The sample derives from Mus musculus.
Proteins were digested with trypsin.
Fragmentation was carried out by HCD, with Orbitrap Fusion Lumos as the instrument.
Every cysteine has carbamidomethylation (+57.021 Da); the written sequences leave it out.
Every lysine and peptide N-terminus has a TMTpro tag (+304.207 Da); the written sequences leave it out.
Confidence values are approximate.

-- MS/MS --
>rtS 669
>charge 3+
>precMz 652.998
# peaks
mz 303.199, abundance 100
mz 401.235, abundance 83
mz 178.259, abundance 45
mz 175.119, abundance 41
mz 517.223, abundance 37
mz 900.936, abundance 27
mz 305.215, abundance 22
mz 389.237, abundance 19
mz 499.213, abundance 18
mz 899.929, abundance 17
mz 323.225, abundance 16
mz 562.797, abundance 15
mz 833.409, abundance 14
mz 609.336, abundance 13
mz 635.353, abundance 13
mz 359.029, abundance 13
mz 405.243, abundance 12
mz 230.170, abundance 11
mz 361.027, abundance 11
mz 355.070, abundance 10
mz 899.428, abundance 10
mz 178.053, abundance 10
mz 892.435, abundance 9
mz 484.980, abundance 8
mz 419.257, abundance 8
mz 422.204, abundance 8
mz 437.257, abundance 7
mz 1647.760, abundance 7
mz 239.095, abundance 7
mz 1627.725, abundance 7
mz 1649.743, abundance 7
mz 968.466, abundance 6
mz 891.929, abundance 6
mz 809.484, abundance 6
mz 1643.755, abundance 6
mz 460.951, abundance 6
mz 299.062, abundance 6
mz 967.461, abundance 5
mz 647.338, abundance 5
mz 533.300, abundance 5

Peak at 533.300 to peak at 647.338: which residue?
Difference 114.038, in line with asparagine (N) (residue mass 114.043).

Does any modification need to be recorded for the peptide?
No, none to report.

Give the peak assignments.
175.119 (y1 +R); 809.484 (y4 +KSD); 405.243 (y4^2+); 562.797 (y7^2+ +AED); 419.257 (b1 +N); 533.300 (b2 +N); 647.338 (b3 +N); 833.409 (b5 +AD); 305.215 (tag ion)

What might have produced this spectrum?
NNNADAEDKSDR [fairly confident, 90%]